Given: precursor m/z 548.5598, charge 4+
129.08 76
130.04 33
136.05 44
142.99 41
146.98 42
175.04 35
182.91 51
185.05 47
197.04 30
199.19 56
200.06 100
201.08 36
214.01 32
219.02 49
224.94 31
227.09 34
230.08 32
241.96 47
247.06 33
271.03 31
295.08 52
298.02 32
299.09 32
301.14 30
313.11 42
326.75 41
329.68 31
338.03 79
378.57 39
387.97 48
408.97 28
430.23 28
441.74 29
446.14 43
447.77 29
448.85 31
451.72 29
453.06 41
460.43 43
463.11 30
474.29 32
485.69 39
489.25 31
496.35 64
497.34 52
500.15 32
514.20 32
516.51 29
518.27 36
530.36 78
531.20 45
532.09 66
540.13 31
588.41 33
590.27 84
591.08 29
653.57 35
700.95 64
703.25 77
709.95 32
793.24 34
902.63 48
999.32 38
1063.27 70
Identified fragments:
146.98 → y1
793.24 → y6
1063.27 → y9
230.08 → b2
590.27 → b6
703.25 → b7
451.72 → b9^2+
902.63 → b17^2+
387.97 → y3 or b8^2+
591.08 → b6 isotope
Proposed sequence: TKFVGGIAQIIAAQEEM(ox)LKK (confidence 99%)
Molecular formula: C98H167N25O29S; Calculated mass: 2190.2082 Da; Error: +0.9 ppm; Share of listed intensity explained: 18%; Cleavages seen: 8 of 19; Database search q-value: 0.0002; From protein: Talin-2 (TLN2, Q9Y4G6); Residues: 2492-2511; Protein's organism: Homo sapiens; Residues whose order the peaks leave open: T1-K2, F3-G6, A8-Q9, A12-Q14, E15-M17, L18-K19

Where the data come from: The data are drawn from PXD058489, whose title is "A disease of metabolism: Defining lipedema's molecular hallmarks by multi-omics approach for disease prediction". Organism(s): Homo sapiens. Proteolysis: trypsin. Measured on Orbitrap Fusion Lumos. Fragments were measured at unit resolution, so match them within 0.5 m/z.